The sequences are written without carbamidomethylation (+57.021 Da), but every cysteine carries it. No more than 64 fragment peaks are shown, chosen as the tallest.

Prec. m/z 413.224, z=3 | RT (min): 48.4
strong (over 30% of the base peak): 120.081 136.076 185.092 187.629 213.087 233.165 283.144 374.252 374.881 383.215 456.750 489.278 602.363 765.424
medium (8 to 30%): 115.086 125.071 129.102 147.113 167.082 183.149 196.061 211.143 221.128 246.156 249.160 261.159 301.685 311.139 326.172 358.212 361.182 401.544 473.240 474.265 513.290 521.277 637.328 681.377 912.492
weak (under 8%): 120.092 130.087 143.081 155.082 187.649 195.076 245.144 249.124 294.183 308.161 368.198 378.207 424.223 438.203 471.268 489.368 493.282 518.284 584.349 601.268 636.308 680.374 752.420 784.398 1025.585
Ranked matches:
1. DPLFYLDARK: 99%
Mods: none
Elemental formula: C58H88N14O16
Calculated mass: 1236.6503 Da
Matched intensity: 83%
Backbone bonds with an ion: 8 of 9
Source protein: Long-chain fatty acid transport protein 4 (Slc27a4, Q91VE0)
Protein's organism: Mus musculus
Precursor neutral mass: 1236.650 Da
Fragment annotation: 120.081 = imm(F), 129.102 = y1-H2O+, 130.087 = y1-NH3+, 136.076 = imm(Y), 147.113 = y1+, 183.149 = internal-PL-CO, 185.092 = a2+, 187.629 = y3++, 195.076 = b2-H2O+, 211.143 = internal-PL, 213.087 = b2+, 233.165 = internal-LF-CO, 245.144 = y4++, 261.159 = internal-LF, 283.144 = internal-FY-CO, 301.685 = y5++, 308.161 = b3-H2O+, 311.139 = internal-FY, 326.172 = b3+, 358.212 = internal-PLF, 374.252 = y3+, 374.881 = y9+++, 383.215 = y6++, 424.223 = internal-LFY, 456.750 = y7++, 471.268 = y4-H2O+, 473.240 = b4+, 489.278 = y4+, 513.290 = y8++, 521.277 = internal-PLFY, 584.349 = y5-H2O+, 602.363 = y5+, 636.308 = b5+, 765.424 = y6+, 912.492 = y7+, 1025.585 = y8+

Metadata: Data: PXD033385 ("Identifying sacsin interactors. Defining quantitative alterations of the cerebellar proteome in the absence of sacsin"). Organisms in this study: Homo sapiens and Mus musculus. Sample conditions: strain: C57BL/6; material: cerebellum; genotype: wild type; extract: whole tissue lysate (8 M urea); method: Orbitrap Exploris 480. Digestion of the proteins employed trypsin. Precursor fragmentation: HCD.